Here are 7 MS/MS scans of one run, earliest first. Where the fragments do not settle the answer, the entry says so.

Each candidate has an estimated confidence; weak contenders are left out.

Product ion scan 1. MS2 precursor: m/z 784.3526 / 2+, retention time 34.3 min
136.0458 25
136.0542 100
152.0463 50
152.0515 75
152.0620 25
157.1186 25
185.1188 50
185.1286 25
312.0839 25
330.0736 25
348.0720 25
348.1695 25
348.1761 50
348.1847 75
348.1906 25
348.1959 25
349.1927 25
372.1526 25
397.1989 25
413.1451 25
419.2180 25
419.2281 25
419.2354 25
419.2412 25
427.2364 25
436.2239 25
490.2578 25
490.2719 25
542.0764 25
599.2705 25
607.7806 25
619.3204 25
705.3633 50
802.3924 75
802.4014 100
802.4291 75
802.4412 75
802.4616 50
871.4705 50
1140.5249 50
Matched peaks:
mz,ion
348.19,y4
419.23,y5 +A
490.26,y6 +A
705.36,y9 +SGA
802.40,y10 +P
185.13,b2 +IA
599.27,b7
436.22,y11-H3PO4^2
607.78,y15-H3PO4^2
Proposed peptides:
  IAAGDGNS[+79.9663]PSGAAAGGSK [0.90]

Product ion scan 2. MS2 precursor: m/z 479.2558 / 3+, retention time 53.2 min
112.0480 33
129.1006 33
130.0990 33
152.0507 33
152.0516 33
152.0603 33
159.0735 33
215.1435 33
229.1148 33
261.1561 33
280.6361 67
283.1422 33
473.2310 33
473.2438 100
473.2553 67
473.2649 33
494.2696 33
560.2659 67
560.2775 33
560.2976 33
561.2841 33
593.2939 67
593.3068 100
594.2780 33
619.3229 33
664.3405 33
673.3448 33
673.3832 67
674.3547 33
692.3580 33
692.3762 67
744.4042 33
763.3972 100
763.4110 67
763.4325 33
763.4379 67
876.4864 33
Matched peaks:
mz,ion
261.16,y2 +NK
473.23,y4 +PD
560.27,y5 +S
280.64,y5^2
673.34,y6 +L
593.29,b5
692.36,b6 +V
763.40,b7 +A
876.49,b8 +L
129.10,y1-H2O
674.35,b6-H2O
473.26,b9-H2O^2
473.24,precursor-H2O^3
Proposed peptides:
  KYSVDVALSPDNK [0.99]

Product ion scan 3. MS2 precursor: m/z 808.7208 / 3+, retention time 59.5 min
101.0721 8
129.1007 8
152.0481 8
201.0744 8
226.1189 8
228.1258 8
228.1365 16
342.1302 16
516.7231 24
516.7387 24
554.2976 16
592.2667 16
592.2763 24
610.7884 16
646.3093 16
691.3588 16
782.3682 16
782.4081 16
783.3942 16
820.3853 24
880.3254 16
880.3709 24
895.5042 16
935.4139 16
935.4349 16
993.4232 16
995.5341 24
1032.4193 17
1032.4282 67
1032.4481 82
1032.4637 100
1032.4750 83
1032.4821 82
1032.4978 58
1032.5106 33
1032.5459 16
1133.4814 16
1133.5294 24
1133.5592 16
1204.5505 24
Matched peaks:
mz,ion
592.27,y5
820.39,y7 +EV
935.41,y8 +D
1032.46,y9 +P
516.74,y9^2
1133.53,y10 +T
1204.55,y11 +A
880.37,b8
610.79,b11^2 +IVQ
646.31,b12^2 +A
782.37,b8-H3PO4
342.13,internal PDE
101.07,Imm-Q
Proposed peptides:
  NNKGS[+79.9663]VEAIVQATPDEVSSENR [0.90]

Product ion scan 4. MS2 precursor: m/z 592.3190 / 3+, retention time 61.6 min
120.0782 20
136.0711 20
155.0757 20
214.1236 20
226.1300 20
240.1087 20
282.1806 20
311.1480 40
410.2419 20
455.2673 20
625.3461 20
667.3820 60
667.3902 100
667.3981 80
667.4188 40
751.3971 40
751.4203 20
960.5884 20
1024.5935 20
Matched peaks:
mz,ion
667.39,y6
625.35,y12^2
455.27,b6
751.42,b10
282.18,internal APL
Proposed peptides:
  AGVGAVAPGAPLM[+15.9949]PQAPVR [0.60]
  other [0.40]

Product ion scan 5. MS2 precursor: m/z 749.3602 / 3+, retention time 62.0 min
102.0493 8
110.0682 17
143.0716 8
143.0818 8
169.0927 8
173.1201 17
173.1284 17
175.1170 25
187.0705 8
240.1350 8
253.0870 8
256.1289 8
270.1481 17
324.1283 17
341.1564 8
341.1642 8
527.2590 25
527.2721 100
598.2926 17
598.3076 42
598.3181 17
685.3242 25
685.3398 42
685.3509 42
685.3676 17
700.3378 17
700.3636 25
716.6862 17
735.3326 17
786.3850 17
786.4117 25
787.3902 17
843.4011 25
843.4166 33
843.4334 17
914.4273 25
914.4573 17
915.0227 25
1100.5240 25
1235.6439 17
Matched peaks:
mz,ion
175.12,y1 +R
527.27,y5
598.31,y6 +A
685.34,y7 +S
786.39,y8 +T
843.40,y9 +G
914.46,y10 +A
1100.52,y12 +GE
700.34,y15^2 +DAI
598.29,y13-H2O^2
270.15,b3-H3PO4
173.13,a2
716.69,precursor-H3PO4^3
187.07,internal DA
787.39,y8 M+1
Proposed peptides:
  SLS[+79.9663]ASLAHDAIGEAGTSAGASHR [0.40]
  S[+79.9663]LSASLAHDAIGEAGTSAGASHR [0.30]
  SLSAS[+79.9663]LAHDAIGEAGTSAGASHR [0.20]

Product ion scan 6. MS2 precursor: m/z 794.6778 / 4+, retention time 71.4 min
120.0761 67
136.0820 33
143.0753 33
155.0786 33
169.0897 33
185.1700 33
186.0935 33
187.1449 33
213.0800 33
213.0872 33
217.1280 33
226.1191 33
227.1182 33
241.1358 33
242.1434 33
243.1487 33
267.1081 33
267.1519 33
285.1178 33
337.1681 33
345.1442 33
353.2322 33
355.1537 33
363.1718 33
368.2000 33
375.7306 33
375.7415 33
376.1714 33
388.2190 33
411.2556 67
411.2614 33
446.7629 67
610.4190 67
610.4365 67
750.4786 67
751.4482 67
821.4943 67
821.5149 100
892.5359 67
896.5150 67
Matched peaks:
mz,ion
896.52,y8
375.73,b8^2
821.49,b9 +A
411.26,b9^2
892.54,b10 +A
446.76,b10^2
Proposed peptides:
  RPGALALAAAAAGDGS[+79.9663]PAPDTPSALASQPPLKR [0.30]
  RPGALALAAAAAGDGSPAPDT[+79.9663]PSALASQPPLKR [0.20]
  RPGALALAAAAAGDGSPAPDTPS[+79.9663]ALASQPPLKR [0.10]
  other [0.40]

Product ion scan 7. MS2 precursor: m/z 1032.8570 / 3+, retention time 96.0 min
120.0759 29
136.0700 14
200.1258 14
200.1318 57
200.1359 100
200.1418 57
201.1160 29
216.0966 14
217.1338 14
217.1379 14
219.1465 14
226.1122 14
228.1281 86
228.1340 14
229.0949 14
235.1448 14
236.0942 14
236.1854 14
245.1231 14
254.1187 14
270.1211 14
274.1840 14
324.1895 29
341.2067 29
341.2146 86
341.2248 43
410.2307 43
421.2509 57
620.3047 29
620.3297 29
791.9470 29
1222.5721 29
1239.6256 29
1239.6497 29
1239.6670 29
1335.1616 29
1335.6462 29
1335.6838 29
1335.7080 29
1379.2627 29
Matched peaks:
mz,ion
274.18,y2 +VR
421.25,y3 +F
1239.63,y10
620.30,y10^2
1335.16,y22^2
228.13,b2 +NL
341.21,b3 +L
1222.57,y10-NH3
324.19,b3-NH3
410.23,b4-H2O
200.14,a2
Proposed peptides:
  NLLSPSTPFFFNTLYDPYREGTDFVR [0.60]
  other [0.40]

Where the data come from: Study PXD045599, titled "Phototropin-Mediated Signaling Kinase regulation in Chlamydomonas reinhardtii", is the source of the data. Organism(s): Chlamydomonas reinhardtii. The proteins had been digested by trypsin. The mass spectrometer used for acquisition was TripleTOF 5600.